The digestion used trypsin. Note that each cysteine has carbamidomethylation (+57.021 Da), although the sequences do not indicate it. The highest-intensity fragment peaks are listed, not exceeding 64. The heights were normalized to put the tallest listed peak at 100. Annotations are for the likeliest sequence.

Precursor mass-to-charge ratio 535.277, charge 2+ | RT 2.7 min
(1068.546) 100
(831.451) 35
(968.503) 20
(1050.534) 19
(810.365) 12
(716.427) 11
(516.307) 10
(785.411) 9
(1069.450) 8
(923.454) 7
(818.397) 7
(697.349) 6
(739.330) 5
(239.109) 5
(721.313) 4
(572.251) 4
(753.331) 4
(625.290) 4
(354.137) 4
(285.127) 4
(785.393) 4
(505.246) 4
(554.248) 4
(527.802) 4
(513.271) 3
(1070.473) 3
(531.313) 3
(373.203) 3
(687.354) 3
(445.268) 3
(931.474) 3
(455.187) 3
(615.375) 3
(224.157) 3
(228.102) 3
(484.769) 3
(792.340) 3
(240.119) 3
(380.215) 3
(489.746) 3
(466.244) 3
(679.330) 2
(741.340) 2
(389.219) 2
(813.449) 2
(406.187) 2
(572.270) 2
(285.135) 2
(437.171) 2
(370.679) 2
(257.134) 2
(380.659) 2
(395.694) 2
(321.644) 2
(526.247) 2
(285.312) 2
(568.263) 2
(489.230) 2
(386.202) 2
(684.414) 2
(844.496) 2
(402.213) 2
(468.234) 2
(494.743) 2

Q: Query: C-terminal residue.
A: That is lysine (K).

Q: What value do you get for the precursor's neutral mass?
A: 1068.539 Da = 2 × (m/z − 1.00728).

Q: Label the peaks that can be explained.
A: 239.109 = b2, 354.137 = b3, 386.202 = int TVAN, 437.171 = b4-H2O, 445.268 = y4, 455.187 = b4, 484.769 = y9^2+, 516.307 = y5, 554.248 = b5, 615.375 = y6, 625.290 = b6, 716.427 = y7, 721.313 = b7-H2O, 739.330 = b7, 792.340 = b8-H2O, 810.365 = b8, 813.449 = y8-H2O, 831.451 = y8, 923.454 = b9, 968.503 = y9

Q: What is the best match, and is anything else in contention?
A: THDTVANALK (99%)